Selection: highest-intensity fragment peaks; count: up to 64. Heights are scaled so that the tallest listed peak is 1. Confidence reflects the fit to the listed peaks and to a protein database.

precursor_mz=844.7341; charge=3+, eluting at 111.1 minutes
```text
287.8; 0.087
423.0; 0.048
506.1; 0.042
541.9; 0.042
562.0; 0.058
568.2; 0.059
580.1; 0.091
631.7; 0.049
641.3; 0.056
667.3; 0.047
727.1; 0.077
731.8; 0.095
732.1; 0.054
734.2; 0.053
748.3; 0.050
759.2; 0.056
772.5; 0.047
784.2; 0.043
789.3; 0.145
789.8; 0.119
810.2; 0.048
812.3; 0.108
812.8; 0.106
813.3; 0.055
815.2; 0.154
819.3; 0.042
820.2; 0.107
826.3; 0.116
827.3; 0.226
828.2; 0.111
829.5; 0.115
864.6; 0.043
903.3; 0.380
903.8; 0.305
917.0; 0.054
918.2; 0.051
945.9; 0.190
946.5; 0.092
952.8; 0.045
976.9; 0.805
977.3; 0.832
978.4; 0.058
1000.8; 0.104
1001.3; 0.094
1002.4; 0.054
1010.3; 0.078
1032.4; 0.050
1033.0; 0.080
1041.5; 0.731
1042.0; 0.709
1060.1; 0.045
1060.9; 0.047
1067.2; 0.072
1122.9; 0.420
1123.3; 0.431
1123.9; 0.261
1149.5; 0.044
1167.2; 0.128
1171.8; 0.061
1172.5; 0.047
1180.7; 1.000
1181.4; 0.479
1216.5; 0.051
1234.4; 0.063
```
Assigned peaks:
| m/z | ion |
|---|---|
| 580.1 | b5 |
| 727.1 | b6 |
| 731.8 | y13++ |
| 789.3 | y14++ |
| 903.3 | y16++ |
| 977.3 | y17++ |
| 1041.5 | y18++ |
| 1067.2 | b19++ |
| 1123.3 | y19++ |
| 1149.5 | y10 |
| 1180.7 | y20++ |
Top candidate: TADYEFDLDAEIASFFEPAKPR
Estimated probability: 0.99
Also possible: n/a
Theoretical neutral mass: 2531.1856 Da | Mass error: -2.0 ppm | Share of listed intensity explained: 37% | Cleavages seen: 9 of 21 | Order not fixed by the main ion series: T1-A2, D7-L8, A10-I12, A13-A19, K20-R22

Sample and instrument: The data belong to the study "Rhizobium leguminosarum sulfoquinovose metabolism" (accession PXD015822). The sample was obtained from Rhizobium cf. leguminosarum. The sample: material: whole cell lysate; treatment: sulfoquinovose. Proteins were subjected to digestion with trypsin. The instrument in this experiment was LTQ Orbitrap Elite; ions were fragmented by CID. Fragment tolerance: 0.5 m/z.